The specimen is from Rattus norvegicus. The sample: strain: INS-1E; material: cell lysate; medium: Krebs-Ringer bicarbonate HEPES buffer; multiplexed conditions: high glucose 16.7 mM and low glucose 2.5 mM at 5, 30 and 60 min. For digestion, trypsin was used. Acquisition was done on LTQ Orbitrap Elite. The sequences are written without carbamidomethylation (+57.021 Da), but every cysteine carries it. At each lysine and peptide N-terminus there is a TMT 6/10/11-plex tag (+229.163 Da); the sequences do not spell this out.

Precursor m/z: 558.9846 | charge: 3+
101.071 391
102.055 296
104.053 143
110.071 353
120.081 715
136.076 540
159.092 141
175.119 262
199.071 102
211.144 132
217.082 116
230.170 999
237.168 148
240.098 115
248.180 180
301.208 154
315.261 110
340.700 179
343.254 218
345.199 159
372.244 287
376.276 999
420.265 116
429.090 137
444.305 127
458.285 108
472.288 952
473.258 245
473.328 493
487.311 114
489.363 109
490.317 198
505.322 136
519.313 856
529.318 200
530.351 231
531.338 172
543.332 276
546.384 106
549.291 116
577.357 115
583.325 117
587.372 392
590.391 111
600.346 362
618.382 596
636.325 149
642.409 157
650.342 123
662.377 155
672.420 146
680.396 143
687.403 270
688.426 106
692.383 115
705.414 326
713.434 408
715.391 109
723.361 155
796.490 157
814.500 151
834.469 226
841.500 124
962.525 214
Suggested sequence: AAFVSEQLQPLSR
Estimated confidence: very high
Competing matches: none found
Modifications: only the fixed ones; Matched intensity: 45%; Bonds covered: 9 of 12; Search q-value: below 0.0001; Precursor neutral mass: 1673.932 Da; Stretches of unproven order: E6-Q7, P10-S12
Fragment assignments: Imm-Q (101.07), Imm-E (102.06), Imm-F (120.08), y1 (175.12), intact tag (230.17), b1 (301.21), b2 (372.24), y4 (472.29), b3 (519.31), y5-NH3 (583.33), a4 (590.39), y5 (600.35), b4 (618.38), b5-H2O (687.40), b5 (705.41), y6 (713.43), b7 (962.53)